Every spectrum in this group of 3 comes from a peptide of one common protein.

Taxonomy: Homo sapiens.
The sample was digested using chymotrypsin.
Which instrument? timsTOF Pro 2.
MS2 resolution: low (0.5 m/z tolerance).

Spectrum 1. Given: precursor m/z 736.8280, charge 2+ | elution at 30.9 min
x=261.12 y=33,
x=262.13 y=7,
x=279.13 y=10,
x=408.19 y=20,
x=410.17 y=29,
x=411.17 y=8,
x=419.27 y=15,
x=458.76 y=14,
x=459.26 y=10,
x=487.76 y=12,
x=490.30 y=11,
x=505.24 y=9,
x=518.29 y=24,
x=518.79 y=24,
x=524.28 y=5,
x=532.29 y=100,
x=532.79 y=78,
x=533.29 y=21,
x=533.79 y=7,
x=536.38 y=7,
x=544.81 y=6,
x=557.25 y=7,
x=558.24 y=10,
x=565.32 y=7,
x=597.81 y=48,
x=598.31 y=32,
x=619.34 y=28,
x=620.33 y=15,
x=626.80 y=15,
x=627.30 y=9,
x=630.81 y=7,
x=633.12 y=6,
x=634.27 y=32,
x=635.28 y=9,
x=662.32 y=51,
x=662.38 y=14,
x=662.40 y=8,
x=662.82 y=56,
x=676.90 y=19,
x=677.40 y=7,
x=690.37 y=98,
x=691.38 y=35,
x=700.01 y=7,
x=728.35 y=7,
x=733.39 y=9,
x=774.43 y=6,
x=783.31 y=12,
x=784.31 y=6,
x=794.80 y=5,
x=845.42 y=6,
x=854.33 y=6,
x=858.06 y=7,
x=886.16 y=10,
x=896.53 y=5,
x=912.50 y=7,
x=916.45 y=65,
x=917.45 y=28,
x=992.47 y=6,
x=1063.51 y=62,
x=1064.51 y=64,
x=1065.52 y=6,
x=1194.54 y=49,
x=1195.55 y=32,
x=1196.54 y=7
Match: APIHAEAPEFMEM
Certainty: 99%
Other possibilities: n/a
Annotation: y(2)-H2O at 261.12, y(2) at 279.13, y(3) at 410.17, y(3) M+1 at 411.17, b(4) at 419.27, b(9)++ at 458.76, b(5) at 490.30, b(10)++ at 532.29, y(4) at 557.25, b(11)++ at 597.81, b(6) at 619.34, b(6) M+1 at 620.33, b(12)++ at 662.32, b(7) at 690.37, b(7) M+1 at 691.38, y(6) at 783.31, y(6) M+1 at 784.31, y(7) at 854.33, b(9) at 916.45, b(9) M+1 at 917.45, b(10) at 1063.51, b(11) at 1194.54, b(11) M+1 at 1195.55

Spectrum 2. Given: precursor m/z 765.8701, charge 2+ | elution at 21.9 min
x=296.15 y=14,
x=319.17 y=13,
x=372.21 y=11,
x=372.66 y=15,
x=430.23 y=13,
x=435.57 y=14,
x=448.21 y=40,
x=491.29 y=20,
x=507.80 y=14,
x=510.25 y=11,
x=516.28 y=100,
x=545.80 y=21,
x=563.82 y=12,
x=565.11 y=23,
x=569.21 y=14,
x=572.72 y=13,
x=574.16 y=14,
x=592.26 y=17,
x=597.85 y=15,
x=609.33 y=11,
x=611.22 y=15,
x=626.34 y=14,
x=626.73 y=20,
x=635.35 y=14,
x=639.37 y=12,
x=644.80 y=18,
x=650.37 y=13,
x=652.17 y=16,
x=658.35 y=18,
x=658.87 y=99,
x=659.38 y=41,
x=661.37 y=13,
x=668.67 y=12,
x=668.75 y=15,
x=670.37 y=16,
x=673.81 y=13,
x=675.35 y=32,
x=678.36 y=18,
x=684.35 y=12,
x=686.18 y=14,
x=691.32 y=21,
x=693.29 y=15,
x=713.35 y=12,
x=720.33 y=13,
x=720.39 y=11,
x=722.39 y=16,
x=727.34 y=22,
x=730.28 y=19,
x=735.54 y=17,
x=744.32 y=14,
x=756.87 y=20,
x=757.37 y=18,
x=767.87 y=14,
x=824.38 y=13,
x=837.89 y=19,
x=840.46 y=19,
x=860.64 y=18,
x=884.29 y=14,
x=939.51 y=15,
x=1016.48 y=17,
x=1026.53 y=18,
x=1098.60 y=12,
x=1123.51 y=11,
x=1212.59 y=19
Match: RIMDPNIVGSEHY
Certainty: 99%
Other possibilities: n/a
Annotation: y(2) at 319.17, y(3)-H2O at 430.23, y(3) at 448.21, b(4) at 516.28, y(5) at 592.26, b(12)++ at 675.35, y(6) at 691.32, b(6) at 727.34, parent-H2O++ at 756.87, b(7) at 840.46, b(8) at 939.51, b(11) at 1212.59

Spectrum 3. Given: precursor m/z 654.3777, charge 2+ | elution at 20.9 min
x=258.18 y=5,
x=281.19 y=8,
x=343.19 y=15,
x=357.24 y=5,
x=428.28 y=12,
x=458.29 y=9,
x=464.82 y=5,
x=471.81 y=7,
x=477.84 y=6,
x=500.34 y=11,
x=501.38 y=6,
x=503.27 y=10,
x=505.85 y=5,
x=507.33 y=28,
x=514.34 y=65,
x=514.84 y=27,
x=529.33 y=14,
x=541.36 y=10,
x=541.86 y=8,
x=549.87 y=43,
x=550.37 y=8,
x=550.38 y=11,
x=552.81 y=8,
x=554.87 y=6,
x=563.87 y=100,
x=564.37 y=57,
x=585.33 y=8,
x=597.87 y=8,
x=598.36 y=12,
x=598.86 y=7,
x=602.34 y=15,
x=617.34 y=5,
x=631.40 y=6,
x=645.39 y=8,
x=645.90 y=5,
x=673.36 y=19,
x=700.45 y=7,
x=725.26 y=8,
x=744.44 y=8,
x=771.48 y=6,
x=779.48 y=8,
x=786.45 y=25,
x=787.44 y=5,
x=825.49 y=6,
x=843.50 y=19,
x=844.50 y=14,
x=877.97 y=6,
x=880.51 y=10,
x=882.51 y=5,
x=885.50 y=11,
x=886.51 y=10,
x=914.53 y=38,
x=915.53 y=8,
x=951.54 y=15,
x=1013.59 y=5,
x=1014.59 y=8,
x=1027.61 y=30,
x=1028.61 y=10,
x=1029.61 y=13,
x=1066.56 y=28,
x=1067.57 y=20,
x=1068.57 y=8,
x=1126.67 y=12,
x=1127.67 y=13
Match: LKDATSKVALVY
Certainty: 99%
Other possibilities: n/a
Annotation: y(2) at 281.19, b(3) at 357.24, b(4) at 428.28, b(10)++ at 514.34, b(5) at 529.33, b(11)++ at 563.87, y(5) at 564.37, y(11)++ at 597.87, b(6)-H2O at 598.36, parent-H2O++ at 645.39, b(7) at 744.44, y(7) at 779.48, b(8)-H2O at 825.49, b(8) at 843.50, y(8) at 880.51, b(9) at 914.53, b(9) M+1 at 915.53, y(9) at 951.54, b(10) at 1027.61, b(10) M+1 at 1028.61, y(10) at 1066.56, y(10) M+1 at 1067.57, b(11) at 1126.67

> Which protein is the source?
ATP synthase F(1) complex subunit beta, mitochondrial (ATP5F1B, P06576).

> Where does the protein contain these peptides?
APIHAEAPEFMEM (164-176), LKDATSKVALVY (258-269), RIMDPNIVGSEHY (406-418).

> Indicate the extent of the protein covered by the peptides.
They cover 7% of the protein, 38 of its 529 residues.